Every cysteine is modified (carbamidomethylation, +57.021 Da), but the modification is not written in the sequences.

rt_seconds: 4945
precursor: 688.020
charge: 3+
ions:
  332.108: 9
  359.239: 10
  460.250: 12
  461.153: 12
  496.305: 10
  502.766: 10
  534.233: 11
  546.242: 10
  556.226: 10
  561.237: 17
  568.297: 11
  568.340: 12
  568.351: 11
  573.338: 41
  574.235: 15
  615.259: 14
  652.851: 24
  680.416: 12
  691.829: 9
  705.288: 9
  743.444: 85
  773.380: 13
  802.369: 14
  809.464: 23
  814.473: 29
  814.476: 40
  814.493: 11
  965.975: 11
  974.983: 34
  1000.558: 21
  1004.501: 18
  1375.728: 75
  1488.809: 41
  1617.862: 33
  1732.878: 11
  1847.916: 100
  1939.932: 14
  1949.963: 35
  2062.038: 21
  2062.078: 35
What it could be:
* LTDDEIAAVMGHEIAHALR - high, 99%
Formula: C88H144N26O29S | Calculated monoisotopic mass: 2061.0313 Da | Matched intensity: 50% | Cleavages seen: 11 of 18
Fragment ions: int TDD = 332.108, y3 = 359.239, int TDDE = 461.153, y4 = 496.305, a5 = 546.242, b5-H2O = 556.226, b5 = 574.235, y12^2 = 652.851, y6 = 680.416, b13^2 = 691.829, y7 = 809.464, y18-H2O^2 = 965.975, y18^2 = 974.983, y13 = 1375.728, y14 = 1488.809, y15 = 1617.862, y16 = 1732.878, y17 = 1847.916, parent = 2062.038

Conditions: Cleavage enzyme: trypsin. Spectra were acquired on timsTOF HT.